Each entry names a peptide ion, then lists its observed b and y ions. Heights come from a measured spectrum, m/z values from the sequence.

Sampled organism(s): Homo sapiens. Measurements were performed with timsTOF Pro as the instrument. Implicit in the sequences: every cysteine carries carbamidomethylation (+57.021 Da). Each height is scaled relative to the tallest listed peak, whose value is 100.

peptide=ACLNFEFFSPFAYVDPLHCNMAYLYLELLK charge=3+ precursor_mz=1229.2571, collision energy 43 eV
1) 232.08,29 b2
2) 345.16,14 b3
3) 459.20,14 b4
4) 502.32,23 y4
5) 606.27,100 b5
6) 615.41,40 y5
7) 735.31,30 b6
8) 765.89,25 y12^2
9) 834.42,28 y13^2
10) 882.38,26 b7
11) 939.49,35 y15^2
12) 1029.45,8 b8
13) 1046.53,24 y17^2
14) 1116.48,23 b9
15) 1125.66,15 y9
16) 1128.07,18 y18^2
17) 1163.58,36 y19^2
18) 1285.64,14 y21^2
19) 1329.16,14 y22^2
20) 1402.69,16 y23^2
21) 1476.23,21 y24^2

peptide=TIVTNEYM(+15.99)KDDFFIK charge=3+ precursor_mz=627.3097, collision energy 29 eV
1) 215.14,65 b2
2) 260.20,93 y2
3) 407.27,40 y3
4) 554.33,65 y4
5) 676.32,94 y10^2
6) 733.34,71 y11^2
7) 783.86,100 y12^2
8) 784.39,100 y6
9) 833.40,80 y13^2
10) 912.48,86 y7
11) 1059.52,50 y8
12) 1222.58,39 y9

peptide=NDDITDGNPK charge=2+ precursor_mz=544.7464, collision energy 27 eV
1) 244.17,100 y2
2) 345.10,88 b3
3) 415.23,61 y4
4) 631.30,58 y6
5) 744.39,41 y7
6) 845.33,31 b8
7) 859.42,49 y8
8) 974.44,12 y9

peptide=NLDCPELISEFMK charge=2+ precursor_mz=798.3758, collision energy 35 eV
1) 228.13,44 b2
2) 343.16,21 b3
3) 503.19,73 b4
4) 554.26,47 y4
5) 641.30,100 y5
6) 729.29,22 b6
7) 754.38,86 y6
8) 867.46,26 y7
9) 1093.56,58 y9
10) 1253.59,18 y10
11) 1368.62,30 y11

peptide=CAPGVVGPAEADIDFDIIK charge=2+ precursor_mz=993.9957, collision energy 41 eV
1) 232.08,31 b2
2) 329.13,71 b3
3) 373.28,34 y3
4) 386.15,67 b4
5) 485.22,72 b5
6) 488.31,24 y4
7) 584.29,100 b6
8) 635.38,65 y5
9) 641.31,92 b7
10) 750.40,30 y6
11) 809.40,23 b9
12) 863.49,87 y7
13) 938.44,44 b10
14) 978.51,5 y8
15) 1049.55,11 y9
16) 1178.59,4 y10
17) 1346.68,4 y12
18) 1403.71,24 y13
19) 1502.77,40 y14

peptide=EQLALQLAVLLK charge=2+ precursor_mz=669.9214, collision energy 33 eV
1) 258.11,100 b2
2) 371.19,43 b3
3) 555.31,34 b5
4) 656.47,54 y6
5) 683.37,45 b6
6) 784.53,37 y7
7) 897.61,34 y8
8) 968.65,21 y9

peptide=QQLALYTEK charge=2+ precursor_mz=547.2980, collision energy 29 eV
1) 257.12,65 b2
2) 276.16,81 y2
3) 377.20,52 y3
4) 540.27,54 y4
5) 653.35,54 y5
6) 717.39,36 b6
7) 724.39,100 y6
8) 837.47,51 y7
9) 965.53,15 y8

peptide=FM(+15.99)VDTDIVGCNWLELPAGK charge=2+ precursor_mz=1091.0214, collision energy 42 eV
1) 275.17,100 y3
2) 372.22,92 y4
3) 485.31,46 y5
4) 509.21,100 b4
5) 937.43,44 b8
6) 1027.56,41 y9
7) 1187.59,43 y10
8) 1244.61,38 y11

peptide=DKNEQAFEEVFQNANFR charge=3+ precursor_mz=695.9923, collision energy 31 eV
1) 322.19,52 y2
2) 375.19,81 y6^2
3) 436.23,72 y3
4) 448.72,52 y7^2
5) 481.71,39 b8^2
6) 487.21,39 b4
7) 507.27,23 y4
8) 546.24,100 b9^2
9) 595.77,45 b10^2
10) 615.27,39 b5
11) 621.31,42 y5
12) 669.30,46 b11^2
13) 686.31,51 b6
14) 733.33,25 b12^2
15) 736.35,56 y12^2
16) 749.37,40 y6
17) 833.38,47 b7
18) 882.89,53 b15^2
19) 896.44,61 y7
20) 962.42,54 b8
21) 995.51,33 y8
22) 1091.46,37 b9
23) 1124.55,46 y9
24) 1190.53,5 b10
25) 1253.59,6 y10
26) 1337.60,32 b11

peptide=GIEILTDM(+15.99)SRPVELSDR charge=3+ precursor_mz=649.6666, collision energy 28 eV
1) 300.16,18 b3
2) 408.22,29 y7^2
3) 413.24,20 b4
4) 486.27,23 y8^2
5) 490.26,11 y4
6) 526.32,20 b5
7) 529.78,5 y9^2
8) 603.30,25 y10^2
9) 619.30,31 y5
10) 627.37,10 b6
11) 660.81,22 y11^2
12) 711.34,41 y12^2
13) 767.88,45 y13^2
14) 815.43,17 y7
15) 824.42,23 y14^2
16) 888.94,43 y15^2
17) 889.43,100 b8

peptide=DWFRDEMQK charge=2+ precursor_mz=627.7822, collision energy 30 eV
1) 275.17,9 y2
2) 302.11,100 b2
3) 535.25,95 y4
4) 605.28,82 b4
5) 720.31,67 b5
6) 806.38,49 y6
7) 849.35,18 b6
8) 953.45,29 y7
9) 980.39,45 b7
10) 1108.45,7 b8

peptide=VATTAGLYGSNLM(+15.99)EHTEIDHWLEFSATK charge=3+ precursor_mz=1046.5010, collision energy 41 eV
1) 373.21,31 b4
2) 406.23,56 y4
3) 444.25,67 b5
4) 501.27,39 b6
5) 553.30,78 y5
6) 614.35,29 b7
7) 682.34,51 y6
8) 738.36,54 y12^2
9) 777.41,75 b8
10) 795.42,60 y7
11) 981.50,19 y8
12) 1181.04,60 y20^2
13) 1262.58,92 y21^2
14) 1295.63,29 b13
15) 1319.12,100 y22^2
16) 1347.63,17 y23^2
17) 1383.15,30 y24^2